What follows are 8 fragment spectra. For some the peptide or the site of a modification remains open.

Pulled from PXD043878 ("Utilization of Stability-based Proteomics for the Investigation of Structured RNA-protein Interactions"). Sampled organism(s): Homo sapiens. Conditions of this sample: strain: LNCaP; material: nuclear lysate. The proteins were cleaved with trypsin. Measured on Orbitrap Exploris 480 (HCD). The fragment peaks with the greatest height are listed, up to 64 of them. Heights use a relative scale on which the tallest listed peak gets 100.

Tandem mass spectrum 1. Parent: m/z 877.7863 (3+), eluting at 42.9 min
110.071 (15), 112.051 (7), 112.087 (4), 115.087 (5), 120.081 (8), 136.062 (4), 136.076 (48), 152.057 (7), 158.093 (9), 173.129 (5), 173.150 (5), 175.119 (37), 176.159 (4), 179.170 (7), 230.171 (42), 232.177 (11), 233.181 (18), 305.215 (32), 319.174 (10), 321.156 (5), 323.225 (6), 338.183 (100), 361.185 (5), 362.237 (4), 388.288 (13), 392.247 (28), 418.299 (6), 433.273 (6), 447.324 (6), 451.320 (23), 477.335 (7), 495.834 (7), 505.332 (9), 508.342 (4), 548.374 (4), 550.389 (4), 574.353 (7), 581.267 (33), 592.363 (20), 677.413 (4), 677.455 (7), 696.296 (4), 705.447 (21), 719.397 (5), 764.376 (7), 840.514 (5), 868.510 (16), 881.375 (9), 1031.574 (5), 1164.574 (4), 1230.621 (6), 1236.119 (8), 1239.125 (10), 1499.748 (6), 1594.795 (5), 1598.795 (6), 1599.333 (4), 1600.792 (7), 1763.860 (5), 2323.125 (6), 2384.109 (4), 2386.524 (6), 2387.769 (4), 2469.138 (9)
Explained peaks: 112.087: imm R-NH3, 136.076: imm Y, 158.093: y1-NH3, 175.119: y1, 305.215: cleaved tag, 321.156: y2-NH3, 338.183: y2, 392.247: b1, 477.335: a2, 505.332: b2, 574.353: b3-H2O, 581.267: y4, 592.363: b3, 677.455: a4, 696.296: y5, 705.447: b4, 840.514: a5, 868.510: b5, 881.375: y7, 1031.574: b6, 1499.748: y10, 1600.792: y11, 1763.860: y12
Rank 1: [+304.2071]-SISLYYTGEK[+304.2071]GQN[+0.9840]QDYR
How sure: 98%
Alternatives: none in contention
Modified residues: a TMTpro tag on the N-terminus, a TMTpro tag on K10 and deamidation on N13 | Share of listed intensity explained: 57%

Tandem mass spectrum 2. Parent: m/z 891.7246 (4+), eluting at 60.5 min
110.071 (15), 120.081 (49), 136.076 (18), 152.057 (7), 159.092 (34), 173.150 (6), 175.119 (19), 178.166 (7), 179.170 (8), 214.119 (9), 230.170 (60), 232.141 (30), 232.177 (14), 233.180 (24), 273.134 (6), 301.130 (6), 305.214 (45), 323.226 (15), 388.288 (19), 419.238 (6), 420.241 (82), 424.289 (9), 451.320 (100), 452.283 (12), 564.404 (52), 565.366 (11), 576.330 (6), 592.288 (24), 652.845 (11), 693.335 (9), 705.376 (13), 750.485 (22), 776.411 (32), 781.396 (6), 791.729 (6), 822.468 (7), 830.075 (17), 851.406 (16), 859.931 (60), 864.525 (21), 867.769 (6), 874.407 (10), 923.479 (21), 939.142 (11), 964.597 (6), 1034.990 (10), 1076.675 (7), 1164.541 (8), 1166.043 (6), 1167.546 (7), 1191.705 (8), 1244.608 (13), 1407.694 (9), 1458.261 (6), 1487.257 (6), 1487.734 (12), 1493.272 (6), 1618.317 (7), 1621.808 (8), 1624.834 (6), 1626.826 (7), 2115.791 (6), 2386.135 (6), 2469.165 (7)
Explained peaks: 136.076: imm Y, 159.092: imm W, 214.119: internal VN, 273.134: internal NW-CO, 301.130: internal NW, 305.214: cleaved tag, 420.241: b1, 451.320: y1, 564.404: y2, 592.288: b3, 693.335: b4, 750.485: y3, 791.729: b17^3, 822.468: internal PK[+304.2071]EY, 830.075: b18^3, 851.406: b6, 864.525: y4, 867.769: b19^3, 1076.675: y6, 1191.705: y7, 1244.608: b18^2, 1407.694: b21^2
Rank 1: [+304.2071]-N[+0.9840]GDTASPK[+304.2071]EYTAGREADDIVNWLK[+304.2071]
How sure: 90%
Alternatives: none in contention
Modified residues: a TMTpro tag on the N-terminus, deamidation on N1, a TMTpro tag on K8 and a TMTpro tag on K24 | Share of listed intensity explained: 47%

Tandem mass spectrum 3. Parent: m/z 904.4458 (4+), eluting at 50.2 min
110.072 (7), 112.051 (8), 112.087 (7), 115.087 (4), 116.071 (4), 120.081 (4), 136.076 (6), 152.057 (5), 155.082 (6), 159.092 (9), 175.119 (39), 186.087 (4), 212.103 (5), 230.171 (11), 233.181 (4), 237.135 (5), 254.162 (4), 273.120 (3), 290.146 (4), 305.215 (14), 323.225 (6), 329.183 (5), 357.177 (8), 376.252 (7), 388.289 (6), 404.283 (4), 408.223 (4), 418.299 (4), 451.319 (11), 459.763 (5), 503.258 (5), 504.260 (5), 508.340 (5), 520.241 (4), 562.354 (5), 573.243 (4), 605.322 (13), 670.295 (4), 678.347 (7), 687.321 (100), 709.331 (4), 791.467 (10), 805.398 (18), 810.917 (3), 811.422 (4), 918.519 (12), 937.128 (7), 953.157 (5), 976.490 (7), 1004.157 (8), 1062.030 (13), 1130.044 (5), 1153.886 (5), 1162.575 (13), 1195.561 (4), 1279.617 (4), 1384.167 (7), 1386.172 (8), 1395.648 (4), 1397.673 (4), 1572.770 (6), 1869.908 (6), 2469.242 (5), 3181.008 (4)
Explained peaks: 112.087: imm R-NH3, 155.082: internal PG, 159.092: imm W, 175.119: y1, 186.087: internal AGG, 212.103: internal PN, 254.162: internal PR, 273.120: y2-NH3, 290.146: y2, 305.215: cleaved tag, 376.252: b1, 408.223: internal PGPGV, 573.243: y4-NH3, 605.322: b4, 670.295: y5-NH3, 678.347: b11^2, 687.321: y5, 805.398: b6, 810.917: b14^2, 811.422: b14^2+i, 937.128: y26^3, 976.490: b27^3, 1130.044: y21^2, 1395.648: y12
Rank 1: [+304.2071]-AGGDAEPRPAEPPAWAGGARPGPGVWDPNWDR with an M+1 precursor
How sure: 90%
Alternatives: none in contention
Modified residues: a TMTpro tag on the N-terminus | Share of listed intensity explained: 53%

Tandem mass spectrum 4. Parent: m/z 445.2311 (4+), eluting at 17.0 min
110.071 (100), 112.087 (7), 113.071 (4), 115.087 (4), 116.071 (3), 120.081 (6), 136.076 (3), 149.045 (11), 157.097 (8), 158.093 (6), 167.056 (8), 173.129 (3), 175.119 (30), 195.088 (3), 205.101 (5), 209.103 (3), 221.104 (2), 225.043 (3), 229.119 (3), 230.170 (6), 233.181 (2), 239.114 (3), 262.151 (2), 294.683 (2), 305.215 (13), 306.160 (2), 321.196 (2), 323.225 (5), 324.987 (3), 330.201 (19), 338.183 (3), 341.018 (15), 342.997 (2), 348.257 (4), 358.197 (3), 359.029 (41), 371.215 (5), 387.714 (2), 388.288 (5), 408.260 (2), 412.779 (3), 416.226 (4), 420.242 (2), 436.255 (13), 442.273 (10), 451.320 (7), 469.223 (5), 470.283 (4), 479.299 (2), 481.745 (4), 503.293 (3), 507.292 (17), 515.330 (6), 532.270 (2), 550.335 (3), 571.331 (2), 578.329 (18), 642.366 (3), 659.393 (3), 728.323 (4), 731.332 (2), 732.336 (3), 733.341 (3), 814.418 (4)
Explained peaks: 110.071: imm H, 112.087: imm R-NH3, 157.097: internal VG, 158.093: y1-NH3, 175.119: y1, 209.103: internal AH, 221.104: internal HT-H2O, 239.114: internal HT, 294.683: y5^2, 305.215: cleaved tag, 321.196: y6-H2O^2, 330.201: y6^2, 358.197: b4^2, 371.215: y3-NH3, 387.714: y7^2, 408.260: a1, 416.226: y8^2, 436.255: b1, 470.283: y4-NH3, 479.299: a2, 481.745: y9^2, 507.292: b2, 532.270: y10^2, 550.335: a3, 571.331: y5-NH3, 578.329: b3, 642.366: y6-NH3, 659.393: y6, 814.418: y8-NH3
Rank 1: [+304.2071]-MAAHTMGN[+0.9840]ATVGRR
How sure: 99%
Alternatives: none in contention
Modified residues: a TMTpro tag on the N-terminus and deamidation on N8 | Share of listed intensity explained: 60%

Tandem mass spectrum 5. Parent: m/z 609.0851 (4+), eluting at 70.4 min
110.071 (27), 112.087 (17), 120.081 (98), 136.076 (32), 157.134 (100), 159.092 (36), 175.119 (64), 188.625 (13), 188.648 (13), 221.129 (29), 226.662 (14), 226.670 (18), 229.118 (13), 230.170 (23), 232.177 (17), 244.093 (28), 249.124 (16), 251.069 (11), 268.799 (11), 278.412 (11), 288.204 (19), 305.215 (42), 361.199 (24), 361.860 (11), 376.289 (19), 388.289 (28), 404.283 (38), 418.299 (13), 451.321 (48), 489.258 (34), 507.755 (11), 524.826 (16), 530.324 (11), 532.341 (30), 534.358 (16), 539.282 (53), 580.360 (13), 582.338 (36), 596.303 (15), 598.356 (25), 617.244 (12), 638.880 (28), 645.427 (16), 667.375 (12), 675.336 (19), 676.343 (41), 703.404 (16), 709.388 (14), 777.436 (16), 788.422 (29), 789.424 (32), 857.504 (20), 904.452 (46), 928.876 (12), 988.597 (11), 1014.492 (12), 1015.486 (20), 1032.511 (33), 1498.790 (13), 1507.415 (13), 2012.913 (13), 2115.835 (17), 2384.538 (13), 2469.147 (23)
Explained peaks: 112.087: imm R-NH3, 120.081: imm F, 175.119: y1, 305.215: cleaved tag, 376.289: a1, 404.283: b1, 524.826: y6^2, 539.282: b2, 582.338: y7^2, 596.303: b3, 638.880: y8^2, 703.404: y9^2, 709.388: b4, 1498.790: b11
Rank 1: [+304.2071]-VC[+31.9898]GLATFEIDLK[+304.2071]EAQR
How sure: 90%
Alternatives: none in contention
Modified residues: a TMTpro tag on the N-terminus, dioxidation on C2 and a TMTpro tag on K12 | Share of listed intensity explained: 30%

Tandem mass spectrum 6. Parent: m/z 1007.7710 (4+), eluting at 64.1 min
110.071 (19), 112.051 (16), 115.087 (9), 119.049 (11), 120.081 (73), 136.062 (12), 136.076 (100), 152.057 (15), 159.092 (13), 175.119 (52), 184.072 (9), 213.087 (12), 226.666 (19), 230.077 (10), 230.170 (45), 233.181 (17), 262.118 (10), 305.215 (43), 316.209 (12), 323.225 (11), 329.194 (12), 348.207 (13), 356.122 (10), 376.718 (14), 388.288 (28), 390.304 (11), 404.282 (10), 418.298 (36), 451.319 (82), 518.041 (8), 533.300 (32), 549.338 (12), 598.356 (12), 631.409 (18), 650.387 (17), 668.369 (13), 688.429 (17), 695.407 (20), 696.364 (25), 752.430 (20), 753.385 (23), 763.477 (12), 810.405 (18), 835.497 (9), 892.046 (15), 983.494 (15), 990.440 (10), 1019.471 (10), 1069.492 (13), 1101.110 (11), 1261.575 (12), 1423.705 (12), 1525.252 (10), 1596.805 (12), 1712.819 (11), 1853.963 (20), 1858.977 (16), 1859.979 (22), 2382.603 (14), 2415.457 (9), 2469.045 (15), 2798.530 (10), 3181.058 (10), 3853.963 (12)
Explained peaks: 120.081: imm F, 175.119: y1, 305.215: cleaved tag, 329.194: y3, 390.304: a1, 418.298: b1, 549.338: b2, 650.387: b3, 763.477: b4, 892.046: y11^2, 1101.110: y15^2
Rank 1: [+304.2071]-LMTIMDSMNDQELDSTDGAK[+304.2071]VFSK[+304.2071]QPGR with an M+1 precursor
How sure: 60%
Alternatives: [+304.2071]-LMTIMDSMN[+0.9840]DQELDSTDGAK[+304.2071]VFSK[+304.2071]QPGR 25%; [+304.2071]-LMTIMDSMNDQ[+0.9840]ELDSTDGAK[+304.2071]VFSK[+304.2071]QPGR 5%
A deamidated peptide is hard to tell from a heavier isotope of the unmodified one.

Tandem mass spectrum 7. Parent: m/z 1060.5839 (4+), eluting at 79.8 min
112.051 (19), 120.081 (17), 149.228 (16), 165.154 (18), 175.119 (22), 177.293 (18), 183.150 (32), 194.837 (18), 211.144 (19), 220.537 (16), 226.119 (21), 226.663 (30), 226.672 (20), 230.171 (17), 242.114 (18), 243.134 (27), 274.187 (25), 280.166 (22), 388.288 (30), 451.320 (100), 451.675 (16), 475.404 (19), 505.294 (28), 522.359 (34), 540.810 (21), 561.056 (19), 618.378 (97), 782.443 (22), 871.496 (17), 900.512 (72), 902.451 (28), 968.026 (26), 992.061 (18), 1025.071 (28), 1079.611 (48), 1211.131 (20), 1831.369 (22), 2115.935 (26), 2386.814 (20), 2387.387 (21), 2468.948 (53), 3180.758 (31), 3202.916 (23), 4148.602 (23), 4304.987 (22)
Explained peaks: 451.320: y1, 505.294: b2, 522.359: y2, 618.378: b3, 782.443: y4, 900.512: b6, 968.026: b12^2, 1079.611: y7
Rank 1: [+304.2071]-AELPGQPEM[+15.9949]K[+304.2071]TQLEQDSIIEALLPLSMEAK[+304.2071] with an M+1 precursor
How sure: 75%
Alternatives: [+304.2071]-AELPGQPEM[+15.9949]K[+304.2071]TQLEQ[+0.9840]DSIIEALLPLSMEAK[+304.2071] 10%
A deamidated peptide is hard to tell from a heavier isotope of the unmodified one.

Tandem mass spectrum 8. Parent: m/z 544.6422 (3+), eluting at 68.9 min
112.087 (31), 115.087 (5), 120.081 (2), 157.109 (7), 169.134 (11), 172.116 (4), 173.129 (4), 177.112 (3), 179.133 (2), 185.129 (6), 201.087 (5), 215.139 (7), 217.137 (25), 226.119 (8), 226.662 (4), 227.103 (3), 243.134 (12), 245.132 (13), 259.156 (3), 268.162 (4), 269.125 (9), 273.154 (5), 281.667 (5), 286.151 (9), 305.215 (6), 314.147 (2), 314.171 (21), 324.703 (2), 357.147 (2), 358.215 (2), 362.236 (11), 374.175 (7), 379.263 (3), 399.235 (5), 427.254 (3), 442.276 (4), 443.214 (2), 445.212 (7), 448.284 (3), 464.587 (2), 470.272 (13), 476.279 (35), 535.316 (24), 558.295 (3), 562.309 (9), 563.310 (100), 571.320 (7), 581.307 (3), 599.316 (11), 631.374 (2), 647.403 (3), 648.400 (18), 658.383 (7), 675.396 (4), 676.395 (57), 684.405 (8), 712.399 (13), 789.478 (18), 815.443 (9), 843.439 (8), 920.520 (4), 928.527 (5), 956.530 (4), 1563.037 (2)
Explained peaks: 112.087: imm R-NH3, 157.109: y1-H2O, 185.129: internal AL, 201.087: internal EA, 215.139: internal LE-CO, 217.137: internal IM-CO, 243.134: internal LE, 245.132: internal IM, 269.125: y2-NH3, 286.151: y2, 305.215: cleaved tag, 314.171: internal LEA, 358.215: internal IIM, 362.236: b1, 374.175: internal MLE, 399.235: y3, 427.254: internal LEAL, 445.212: internal MLEA, 448.284: a2, 470.272: y4, 476.279: b2, 563.310: b3, 581.307: y5-H2O, 599.316: y5, 648.400: a4, 658.383: b4-H2O, 676.395: b4, 712.399: y6, 789.478: b5, 843.439: y7, 920.520: b6, 956.530: y8
Rank 1: [+304.2071]-GNSIIMLEALE[-18.0106]R
How sure: 60%
Alternatives: none in contention